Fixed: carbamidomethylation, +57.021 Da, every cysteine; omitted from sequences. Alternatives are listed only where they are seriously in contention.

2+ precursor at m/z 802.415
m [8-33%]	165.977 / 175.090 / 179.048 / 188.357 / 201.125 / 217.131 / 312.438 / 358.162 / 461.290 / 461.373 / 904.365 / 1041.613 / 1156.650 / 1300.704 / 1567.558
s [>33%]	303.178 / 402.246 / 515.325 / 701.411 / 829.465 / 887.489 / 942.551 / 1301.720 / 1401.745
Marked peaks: 303.178 y2 +QR, 402.246 y3 +V, 515.325 y4 +I, 701.411 y5 +W, 829.465 y6 +Q, 942.551 y7 +L, 1041.613 y8 +V, 1156.650 y9 +D, 1300.704 y11 +GS, 1401.745 y12 +T, 175.090 a2
Assignment: AMTGSDVLQWIVQR 99%
Chemical formula: C70H114N20O21S | Theoretical neutral mass: 1602.8188 Da | Explained intensity: 61% | Bond coverage: 10 of 13 | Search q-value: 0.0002 | Source protein: Regulator of G-protein signaling 9 (RGS9, O75916) | Residues: 49-62 | Species: Homo sapiens | Neutral mass: 1602.815 Da | Cleavage: one end was not made by the enzyme

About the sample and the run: This sample is of Homo sapiens origin. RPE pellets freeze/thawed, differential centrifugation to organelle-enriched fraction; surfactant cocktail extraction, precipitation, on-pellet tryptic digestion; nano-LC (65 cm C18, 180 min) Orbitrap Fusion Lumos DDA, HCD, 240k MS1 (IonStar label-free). Sample details: material: retinal pigment epithelium, organelle-enriched fraction; clinical group: early AMD (Minnesota Grading System stage 2). The digest was prepared with trypsin. For these measurements the instrument was Orbitrap Fusion Lumos.